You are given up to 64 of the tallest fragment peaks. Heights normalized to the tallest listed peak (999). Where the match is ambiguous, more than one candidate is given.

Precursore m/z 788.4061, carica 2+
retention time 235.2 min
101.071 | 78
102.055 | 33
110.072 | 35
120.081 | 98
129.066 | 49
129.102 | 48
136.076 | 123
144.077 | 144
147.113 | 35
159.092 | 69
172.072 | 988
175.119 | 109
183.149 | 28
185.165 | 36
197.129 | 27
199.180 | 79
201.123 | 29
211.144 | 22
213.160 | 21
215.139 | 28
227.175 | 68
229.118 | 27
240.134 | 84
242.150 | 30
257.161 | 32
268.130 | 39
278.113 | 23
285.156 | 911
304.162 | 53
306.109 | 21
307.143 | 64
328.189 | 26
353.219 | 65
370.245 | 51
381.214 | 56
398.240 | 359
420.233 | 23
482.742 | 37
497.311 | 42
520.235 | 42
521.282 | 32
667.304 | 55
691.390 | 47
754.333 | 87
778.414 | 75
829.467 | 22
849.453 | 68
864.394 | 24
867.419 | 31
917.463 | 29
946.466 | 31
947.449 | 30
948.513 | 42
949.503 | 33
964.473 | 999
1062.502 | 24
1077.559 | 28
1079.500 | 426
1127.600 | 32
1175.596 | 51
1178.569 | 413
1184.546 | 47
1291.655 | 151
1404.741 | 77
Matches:
1. [Carbamyl]-QIIVDPLSFSEER (0.99)
Theoretical neutral mass: 1574.7940 Da; Matched intensity: 81%; Source protein: Catenin alpha-1 (CTNNA1, P35221); Protein positions: 288-300; Order not shown by the fragments: S10-E11
Ions assigned:
101.071	Imm-Q
102.055	Imm-E
120.081	Imm-F
144.077	a1
172.072	b1
175.119	y1
183.149	int(PL-CO)
185.165	int(IV-CO)
199.180	int(II-CO)
201.123	int(LS)
211.144	int(PL)
213.160	int(IV)
227.175	int(II)
257.161	a2
268.130	b2-NH3
285.156	b2
304.162	y2
328.189	int(IVD)
370.245	a3
381.214	b3-NH3
398.240	b3
482.742	y8++
497.311	b4
520.235	y4
667.304	y5
754.333	y6
867.419	y7
946.466	y8-H2O
947.449	y8-NH3
964.473	y8
1079.500	y9
1178.569	y10
1291.655	y11
1404.741	y12

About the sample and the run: Sample: Homo sapiens. Sample conditions: material: cell line; strain: KURAMOCHI. Peptides were produced with trypsin as the protease. Fragmented using HCD.